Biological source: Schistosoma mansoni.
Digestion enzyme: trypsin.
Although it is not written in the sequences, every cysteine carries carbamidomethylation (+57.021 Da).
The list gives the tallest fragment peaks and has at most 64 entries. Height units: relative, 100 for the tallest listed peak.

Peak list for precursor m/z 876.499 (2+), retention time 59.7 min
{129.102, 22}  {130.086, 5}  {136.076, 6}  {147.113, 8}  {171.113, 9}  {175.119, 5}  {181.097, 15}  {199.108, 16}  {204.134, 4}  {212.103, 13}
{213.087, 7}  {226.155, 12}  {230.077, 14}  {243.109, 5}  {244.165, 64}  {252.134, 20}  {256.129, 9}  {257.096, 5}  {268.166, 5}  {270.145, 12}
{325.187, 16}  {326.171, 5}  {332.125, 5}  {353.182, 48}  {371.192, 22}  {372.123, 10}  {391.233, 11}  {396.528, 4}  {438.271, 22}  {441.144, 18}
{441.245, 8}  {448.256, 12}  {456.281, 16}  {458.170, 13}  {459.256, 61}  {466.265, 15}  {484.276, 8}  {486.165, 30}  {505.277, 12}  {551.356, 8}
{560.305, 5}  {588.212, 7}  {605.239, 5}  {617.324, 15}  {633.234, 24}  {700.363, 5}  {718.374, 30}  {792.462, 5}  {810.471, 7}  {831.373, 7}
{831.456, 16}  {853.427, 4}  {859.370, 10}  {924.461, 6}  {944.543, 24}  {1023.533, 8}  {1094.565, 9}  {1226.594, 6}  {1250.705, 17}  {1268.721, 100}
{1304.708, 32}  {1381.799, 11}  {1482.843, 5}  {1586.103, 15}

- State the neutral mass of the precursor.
  1750.983 Da, calculated as (m/z − 1.00728) × 2.

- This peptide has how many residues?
  18 residues.

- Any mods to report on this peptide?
  None.

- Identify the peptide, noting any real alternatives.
  PTATLPNILITGTPGTGK
Confidence: firm, 99%

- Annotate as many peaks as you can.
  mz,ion
147.113,y1
204.134,y2
459.256,y5
560.305,y6
617.324,y7
718.374,y8
831.456,y9
944.543,y10
1268.721,y13
1381.799,y14
1482.843,y15
199.108,b2
270.145,b3
371.192,b4
484.276,b5
129.102,y1-H2O
130.086,y1-NH3
441.245,y5-H2O
700.363,y8-H2O
1250.705,y13-H2O
181.097,b2-H2O
252.134,b3-H2O
353.182,b4-H2O
466.265,b5-H2O
171.113,a2
456.281,a5
212.103,internal PN
256.129,internal GTP
325.187,internal LPN
438.271,internal LPNI
551.356,internal PNILI

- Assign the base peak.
  m/z 1268.721 is y13: the last 13 residues (PNILITGTPGTGK), charge 1+.